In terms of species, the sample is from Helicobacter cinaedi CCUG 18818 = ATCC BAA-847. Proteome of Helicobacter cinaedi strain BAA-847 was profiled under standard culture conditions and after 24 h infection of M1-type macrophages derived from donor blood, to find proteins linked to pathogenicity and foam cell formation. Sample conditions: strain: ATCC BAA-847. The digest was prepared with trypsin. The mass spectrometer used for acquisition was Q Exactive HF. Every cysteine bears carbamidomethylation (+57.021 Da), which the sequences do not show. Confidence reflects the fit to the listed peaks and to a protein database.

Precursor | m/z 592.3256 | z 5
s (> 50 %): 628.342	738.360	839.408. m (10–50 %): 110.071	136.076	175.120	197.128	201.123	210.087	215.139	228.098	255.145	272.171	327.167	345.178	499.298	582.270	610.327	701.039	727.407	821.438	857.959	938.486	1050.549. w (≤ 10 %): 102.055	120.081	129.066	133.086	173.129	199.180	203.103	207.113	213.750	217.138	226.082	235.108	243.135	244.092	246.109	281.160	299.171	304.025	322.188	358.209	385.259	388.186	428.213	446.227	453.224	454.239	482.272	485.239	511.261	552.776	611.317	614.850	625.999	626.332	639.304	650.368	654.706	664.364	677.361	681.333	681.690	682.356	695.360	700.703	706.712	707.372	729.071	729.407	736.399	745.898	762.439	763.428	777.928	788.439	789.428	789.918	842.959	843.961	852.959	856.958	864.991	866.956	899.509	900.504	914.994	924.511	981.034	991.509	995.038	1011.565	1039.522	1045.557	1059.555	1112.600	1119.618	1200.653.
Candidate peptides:
1. EIYASSLRPSLHGLAHITGGGIVENLPR	highly likely, 90%
PTMs: none
Elemental formula: C131H213N39O39
Precursor error: +1.1 ppm
Explained intensity: 41%
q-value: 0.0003
Taxon: Helicobacter cinaedi
Fragment annotation: 628.342 = y5, 136.076 = Y immonium, 499.298 = y4, 228.098 = internal-ASS-18, 215.139 = a2, 272.171 = y2, 727.407 = y6, 1050.549 = b21-18^2+, 857.959 = b16-18^2+, 175.120 = y1, 110.071 = H immonium, 255.145 = y2-17, 610.327 = y5-18, 611.317 = y5-17, 1059.555 = b21^2+, 385.259 = y3, 243.135 = b2, 388.186 = b3-18, 1112.600 = y11, 1011.565 = y10, 102.055 = a1, 246.109 = internal-ASS, 322.188 = internal-LAH, 789.918 = b15-17^2+, 482.272 = y4-17, 866.956 = b16^2+, 706.712 = b21^3+, 914.994 = b17-17^2+, 789.428 = b15-18^2+